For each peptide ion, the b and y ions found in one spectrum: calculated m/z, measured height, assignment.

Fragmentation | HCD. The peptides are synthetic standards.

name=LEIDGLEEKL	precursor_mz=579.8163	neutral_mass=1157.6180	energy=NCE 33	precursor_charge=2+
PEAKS
132.102[3] y1; 243.134[100] b2; 260.197[26] y2; 356.218[2] b3; 389.239[17] y3; 471.245[2] b4
518.282[14] y4; 528.266[9] b5; 631.366[5] y5; 688.388[32] y6; 803.415[45] y7; 899.436[3] b8
916.499[58] y8; 1027.531[6] b9; 1045.541[17] y9

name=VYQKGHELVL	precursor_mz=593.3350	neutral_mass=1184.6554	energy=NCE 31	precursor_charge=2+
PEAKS
132.102[12] y1; 231.170[28] y2; 263.139[33] b2; 357.190[5] b6^2; 391.198[10] b3; 421.711[83] b7^2
462.269[4] y8^2; 478.253[100] b8^2; 527.788[27] b9^2; 543.801[11] y9^2; 667.377[6] y6; 713.373[12] b6
795.472[17] y7; 842.416[35] b7; 923.531[13] y8; 955.500[57] b8; 1054.568[5] b9; 1086.594[10] y9

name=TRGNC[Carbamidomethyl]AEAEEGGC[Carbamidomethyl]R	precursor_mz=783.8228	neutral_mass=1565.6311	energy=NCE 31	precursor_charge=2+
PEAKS
175.119[31] y1; 258.156[29] b2; 392.171[9] y3; 429.220[13] b4; 449.193[100] y4; 578.235[62] y5
707.278[12] y6; 778.315[65] y7; 789.331[63] b7; 860.368[18] b8; 907.357[34] y8; 978.395[28] y9
989.411[63] b9; 1118.453[74] b10; 1138.425[14] y10; 1175.475[13] b11; 1232.496[13] b12; 1309.490[68] y12
1392.527[15] b13

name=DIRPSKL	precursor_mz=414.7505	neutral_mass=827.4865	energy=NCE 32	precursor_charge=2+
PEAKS
132.102[75] y1; 229.118[25] b2; 260.197[20] y2; 300.695[27] y5^2; 357.237[55] y6^2; 385.219[100] b3
444.282[20] y4; 482.272[7] b4; 569.304[95] b5; 600.383[75] y5; 697.399[100] b6

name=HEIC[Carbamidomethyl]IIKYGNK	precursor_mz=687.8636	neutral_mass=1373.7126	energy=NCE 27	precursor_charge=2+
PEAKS
147.113[3] y1; 261.156[5] y2; 267.109[100] b2; 318.177[13] y3; 380.193[25] b3; 481.241[26] y4
540.224[12] b4; 609.336[21] y5; 614.811[7] b10^2; 619.334[20] y10^2; 653.308[19] b5; 722.420[12] y6
766.392[23] b6; 835.504[10] y7; 894.487[9] b7; 995.534[38] y8; 1057.550[6] b8; 1108.618[70] y9
1114.571[5] b9; 1237.661[26] y10

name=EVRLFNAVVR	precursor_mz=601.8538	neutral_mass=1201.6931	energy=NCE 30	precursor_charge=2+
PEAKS
175.119[27] y1; 274.187[3] y2; 385.219[5] b3; 415.730[1] b7^2; 444.293[3] y4; 465.264[1] b8^2
487.798[3] y8^2; 537.333[100] y9^2; 558.336[5] y5; 705.404[10] y6; 759.415[2] b6; 818.488[13] y7
830.452[8] b7; 929.520[11] b8; 1028.589[13] b9

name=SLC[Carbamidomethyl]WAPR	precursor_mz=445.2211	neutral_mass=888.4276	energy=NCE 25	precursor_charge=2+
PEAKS
175.119[3] y1; 201.123[22] b2; 272.172[13] y2; 343.209[29] y3; 345.163[68] y5^2; 361.154[14] b3
401.705[4] y6^2; 529.288[59] y4; 689.319[100] y5; 802.403[1] y6

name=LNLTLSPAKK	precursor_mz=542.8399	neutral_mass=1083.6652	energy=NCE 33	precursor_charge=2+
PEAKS
147.113[33] y1; 228.134[100] b2; 275.208[7] y2; 341.218[13] b3; 372.734[2] y7^2; 429.276[5] y8^2
442.266[7] b4; 443.298[29] y4; 486.298[15] y9^2; 530.330[29] y5; 643.414[36] y6; 744.461[62] y7
857.545[50] y8; 971.588[14] y9

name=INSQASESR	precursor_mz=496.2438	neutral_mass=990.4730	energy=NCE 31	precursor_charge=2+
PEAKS
175.119[12] y1; 228.134[31] b2; 262.151[16] y2; 315.166[12] b3; 478.226[26] y4; 549.263[55] y5
677.321[21] y6; 764.353[100] y7; 878.396[43] y8